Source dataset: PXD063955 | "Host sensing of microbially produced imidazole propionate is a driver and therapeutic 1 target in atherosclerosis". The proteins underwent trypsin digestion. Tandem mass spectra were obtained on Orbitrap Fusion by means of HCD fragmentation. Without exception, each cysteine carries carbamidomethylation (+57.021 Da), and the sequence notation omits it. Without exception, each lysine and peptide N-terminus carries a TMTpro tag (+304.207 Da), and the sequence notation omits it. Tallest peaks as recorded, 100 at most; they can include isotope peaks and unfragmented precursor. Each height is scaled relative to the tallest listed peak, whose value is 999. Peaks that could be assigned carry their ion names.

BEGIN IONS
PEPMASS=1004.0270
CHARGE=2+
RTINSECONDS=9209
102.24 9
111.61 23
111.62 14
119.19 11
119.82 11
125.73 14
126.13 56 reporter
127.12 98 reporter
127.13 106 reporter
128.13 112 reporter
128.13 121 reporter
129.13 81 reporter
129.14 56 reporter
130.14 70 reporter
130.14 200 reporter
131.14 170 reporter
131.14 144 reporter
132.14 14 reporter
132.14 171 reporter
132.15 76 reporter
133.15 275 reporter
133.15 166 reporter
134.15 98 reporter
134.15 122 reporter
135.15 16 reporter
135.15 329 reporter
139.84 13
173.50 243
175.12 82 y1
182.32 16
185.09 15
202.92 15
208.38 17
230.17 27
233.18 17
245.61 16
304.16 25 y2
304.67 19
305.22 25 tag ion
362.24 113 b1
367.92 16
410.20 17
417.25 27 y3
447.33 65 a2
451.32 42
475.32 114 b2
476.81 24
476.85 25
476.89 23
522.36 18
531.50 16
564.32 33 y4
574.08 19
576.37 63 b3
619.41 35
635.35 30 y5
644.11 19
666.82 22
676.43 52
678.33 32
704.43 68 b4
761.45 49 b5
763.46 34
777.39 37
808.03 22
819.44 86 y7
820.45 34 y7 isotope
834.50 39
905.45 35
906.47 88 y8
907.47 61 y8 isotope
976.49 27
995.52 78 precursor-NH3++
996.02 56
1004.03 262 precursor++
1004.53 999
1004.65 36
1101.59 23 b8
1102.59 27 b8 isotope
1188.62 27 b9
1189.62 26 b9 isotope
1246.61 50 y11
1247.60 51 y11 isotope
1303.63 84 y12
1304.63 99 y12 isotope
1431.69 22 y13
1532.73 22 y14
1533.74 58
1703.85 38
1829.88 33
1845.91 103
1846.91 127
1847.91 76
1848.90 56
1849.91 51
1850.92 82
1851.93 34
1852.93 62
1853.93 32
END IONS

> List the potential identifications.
{"GITQGPNESPSAFLER": "firm, 99%"}
Probably mixed in: EDEVQAGDTTVEDQVGTVASGPAK, 3+, precursor 1004.52. Ions: 451.32 [y1] | 522.36 [y2] | 619.41 [y3] | 676.43 [y4] | 678.33 [b3] | 763.46 [y5] | 777.39 [b4] | 834.50 [y6] | 905.45 [b5] | 976.49 [b6]